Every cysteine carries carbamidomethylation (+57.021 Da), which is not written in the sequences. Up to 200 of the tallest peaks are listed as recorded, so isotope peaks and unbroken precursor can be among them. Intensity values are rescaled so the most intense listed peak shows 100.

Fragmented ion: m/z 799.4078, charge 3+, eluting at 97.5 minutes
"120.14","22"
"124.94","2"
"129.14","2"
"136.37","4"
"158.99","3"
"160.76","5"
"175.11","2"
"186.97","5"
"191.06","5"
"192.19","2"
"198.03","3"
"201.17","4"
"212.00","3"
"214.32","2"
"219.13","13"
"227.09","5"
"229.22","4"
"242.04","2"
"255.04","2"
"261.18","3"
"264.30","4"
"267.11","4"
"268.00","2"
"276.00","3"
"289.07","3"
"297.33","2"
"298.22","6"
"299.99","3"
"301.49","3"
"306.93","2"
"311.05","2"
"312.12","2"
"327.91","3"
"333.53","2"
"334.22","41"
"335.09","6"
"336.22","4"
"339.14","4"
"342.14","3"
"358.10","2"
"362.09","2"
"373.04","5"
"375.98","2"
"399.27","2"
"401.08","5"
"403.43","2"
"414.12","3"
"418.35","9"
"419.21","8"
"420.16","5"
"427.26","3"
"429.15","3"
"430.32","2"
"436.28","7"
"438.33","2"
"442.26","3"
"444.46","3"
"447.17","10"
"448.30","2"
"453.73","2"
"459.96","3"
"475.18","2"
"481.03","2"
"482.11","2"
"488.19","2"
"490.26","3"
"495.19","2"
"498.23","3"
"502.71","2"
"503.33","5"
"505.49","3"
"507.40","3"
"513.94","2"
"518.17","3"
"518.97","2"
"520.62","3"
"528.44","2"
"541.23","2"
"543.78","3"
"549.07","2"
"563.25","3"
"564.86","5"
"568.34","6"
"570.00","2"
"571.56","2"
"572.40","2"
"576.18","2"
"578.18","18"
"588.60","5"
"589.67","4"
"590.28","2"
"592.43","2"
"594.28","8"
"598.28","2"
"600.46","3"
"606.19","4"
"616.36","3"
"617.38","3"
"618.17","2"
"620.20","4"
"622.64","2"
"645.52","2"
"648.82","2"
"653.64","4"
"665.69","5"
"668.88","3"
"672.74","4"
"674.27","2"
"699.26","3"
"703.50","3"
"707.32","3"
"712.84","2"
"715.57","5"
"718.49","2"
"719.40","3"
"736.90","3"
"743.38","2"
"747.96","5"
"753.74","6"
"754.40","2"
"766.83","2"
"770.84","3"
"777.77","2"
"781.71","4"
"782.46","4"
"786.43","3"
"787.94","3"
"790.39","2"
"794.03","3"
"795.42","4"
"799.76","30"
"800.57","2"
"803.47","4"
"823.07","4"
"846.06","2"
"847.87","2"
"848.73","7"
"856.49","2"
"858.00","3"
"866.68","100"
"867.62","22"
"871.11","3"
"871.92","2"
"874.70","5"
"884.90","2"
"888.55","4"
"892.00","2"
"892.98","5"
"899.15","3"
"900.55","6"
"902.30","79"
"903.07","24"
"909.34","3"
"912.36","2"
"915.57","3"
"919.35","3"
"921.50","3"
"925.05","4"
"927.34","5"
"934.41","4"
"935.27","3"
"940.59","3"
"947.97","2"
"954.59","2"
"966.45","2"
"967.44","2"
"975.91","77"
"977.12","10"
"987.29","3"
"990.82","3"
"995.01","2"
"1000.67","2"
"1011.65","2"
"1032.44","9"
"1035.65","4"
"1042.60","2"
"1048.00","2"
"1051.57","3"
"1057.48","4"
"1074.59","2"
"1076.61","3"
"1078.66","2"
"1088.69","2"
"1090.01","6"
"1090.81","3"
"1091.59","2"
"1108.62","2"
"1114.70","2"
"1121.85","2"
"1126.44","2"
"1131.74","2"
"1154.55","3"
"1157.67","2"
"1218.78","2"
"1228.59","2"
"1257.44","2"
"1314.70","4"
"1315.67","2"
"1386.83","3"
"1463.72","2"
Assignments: 418.35 y3 +SRR, 866.68 y16++, 578.18 y16+++, 902.30 y17++ +A, 975.91 y18++ +F, 1032.44 y19++ +L, 219.13 b2 +FA, 334.22 b3 +D, 447.17 b4 +L, 594.28 b5 +F, 120.14 F immonium, 448.30 b4 13C
Sequence: FADLFAPESLSALETAVTDSRR
Confidence: very likely, 90%
Alternatives: nothing close
Modifications: none; Calculated mass: 2395.2020 Da; Bonds covered: 6 of 21; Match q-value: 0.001; Measured neutral mass: 2395.202 Da

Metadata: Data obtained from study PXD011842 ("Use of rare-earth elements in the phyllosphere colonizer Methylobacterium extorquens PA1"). The sample was obtained from Methylorubrum extorquens PA1. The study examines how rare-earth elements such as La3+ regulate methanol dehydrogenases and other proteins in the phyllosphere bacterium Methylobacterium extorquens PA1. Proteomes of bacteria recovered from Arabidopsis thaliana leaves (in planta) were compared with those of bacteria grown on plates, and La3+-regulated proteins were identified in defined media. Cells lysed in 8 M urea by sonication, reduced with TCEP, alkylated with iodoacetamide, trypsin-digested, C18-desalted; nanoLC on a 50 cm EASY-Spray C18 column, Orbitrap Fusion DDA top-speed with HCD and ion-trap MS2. The sample: strain: PA1; material: bacterial cells. Proteins were subjected to digestion with trypsin. These are HCD spectra acquired on Orbitrap Fusion. Expect fragment mass errors of up to 0.5 m/z.